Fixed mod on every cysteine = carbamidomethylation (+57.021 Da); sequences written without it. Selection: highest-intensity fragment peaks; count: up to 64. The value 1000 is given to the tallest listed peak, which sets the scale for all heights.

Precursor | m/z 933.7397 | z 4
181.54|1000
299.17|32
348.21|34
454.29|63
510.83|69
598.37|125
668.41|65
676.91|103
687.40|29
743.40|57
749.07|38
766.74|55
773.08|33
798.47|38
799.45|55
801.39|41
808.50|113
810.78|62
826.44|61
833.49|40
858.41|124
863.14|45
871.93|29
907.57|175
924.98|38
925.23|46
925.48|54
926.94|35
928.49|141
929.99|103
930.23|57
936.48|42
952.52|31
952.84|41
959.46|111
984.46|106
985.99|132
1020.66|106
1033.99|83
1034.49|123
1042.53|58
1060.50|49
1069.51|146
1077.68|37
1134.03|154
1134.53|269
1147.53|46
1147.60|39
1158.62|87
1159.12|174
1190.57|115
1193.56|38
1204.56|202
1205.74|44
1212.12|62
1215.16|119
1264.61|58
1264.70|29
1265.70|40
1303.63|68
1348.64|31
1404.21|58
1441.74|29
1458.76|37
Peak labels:
y6 801.39
y7 +G 858.41
y8 +T 959.46
y9 +T 1060.50
y10 +S 1147.53
y11 +G 1204.56
y12 +V 1303.63
y18(2+) 984.46
y19(2+) +V 1033.99
y20(2+) +A 1069.51
y21(2+) +E 1134.03
y22(2+) +L 1190.57
b5 598.37
b6(2+) +P 348.21
b7 +L 808.50
b8 +V 907.57
b8(2+) 454.29
b9 +I 1020.66
b9(2+) 510.83
b10 +G 1077.68
b11 +Q 1205.74
b12(2+) +F 676.91
b15(2+) +LEA 833.49
b21(2+) 1158.62
b22(2+) +I 1215.16
b23(2+) +V 1264.70
IGQ internal 299.17
y19(2+) isotope 1034.49
y21(2+) isotope 1134.53
b21(2+) isotope 1159.12
Assignment: RIQSIPLVIGQFLEAVDQNTAIVGSTTGSNYYVR with a sodium ion in place of a proton (+21.982 Da) (unlocalised)
Confidence: 90%
Source protein: 26S proteasome regulatory subunit 6B (PSMC4, P43686)
Taxon: Homo sapiens

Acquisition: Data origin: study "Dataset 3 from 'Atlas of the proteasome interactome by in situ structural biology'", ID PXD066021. The origin of the sample is Homo sapiens. Sample details: strain: HCT116; material: cells; genotype: RPN11 biotin-TEV tagged knock-in; treatment: in situ SDA UV crosslinking. Digest: trypsin. Instrument | Orbitrap Eclipse.